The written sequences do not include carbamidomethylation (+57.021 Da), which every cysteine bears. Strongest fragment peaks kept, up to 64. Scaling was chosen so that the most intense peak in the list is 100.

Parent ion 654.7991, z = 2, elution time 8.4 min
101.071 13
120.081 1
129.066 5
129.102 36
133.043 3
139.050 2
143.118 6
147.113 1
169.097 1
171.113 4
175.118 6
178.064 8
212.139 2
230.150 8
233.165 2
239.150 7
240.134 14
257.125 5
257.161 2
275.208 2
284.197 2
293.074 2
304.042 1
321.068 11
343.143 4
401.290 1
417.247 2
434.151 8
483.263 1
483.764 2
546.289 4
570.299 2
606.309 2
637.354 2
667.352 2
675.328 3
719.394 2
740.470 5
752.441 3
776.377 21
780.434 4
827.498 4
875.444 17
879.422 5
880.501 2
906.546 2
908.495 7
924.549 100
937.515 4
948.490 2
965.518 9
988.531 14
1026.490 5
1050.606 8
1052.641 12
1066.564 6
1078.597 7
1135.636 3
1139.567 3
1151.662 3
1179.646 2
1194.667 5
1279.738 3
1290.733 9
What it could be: {"CCLVTEEIER": 0.99}
Mods: only the fixed ones
Molecular formula: C52H89N15O20S2
Precursor mass error: -1.0 ppm
Share of listed intensity explained: 20%
Bond coverage: 7 of 9
Explained peaks: 133.04 is a1; 175.12 is y1; 293.07 is a2; 321.07 is b2; 417.25 is y3; 434.15 is b3; 546.29 is y4; 675.33 is y5; 776.38 is y6; 875.44 is y7; 988.53 is y8

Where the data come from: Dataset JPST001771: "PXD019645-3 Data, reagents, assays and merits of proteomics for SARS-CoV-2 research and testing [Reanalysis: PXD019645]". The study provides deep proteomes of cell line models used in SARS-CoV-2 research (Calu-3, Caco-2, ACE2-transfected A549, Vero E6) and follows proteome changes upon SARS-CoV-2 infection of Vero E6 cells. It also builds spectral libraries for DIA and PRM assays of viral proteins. The sample: material: cells. The sample was digested using trypsin. MS/MS acquired on Orbitrap Fusion Lumos.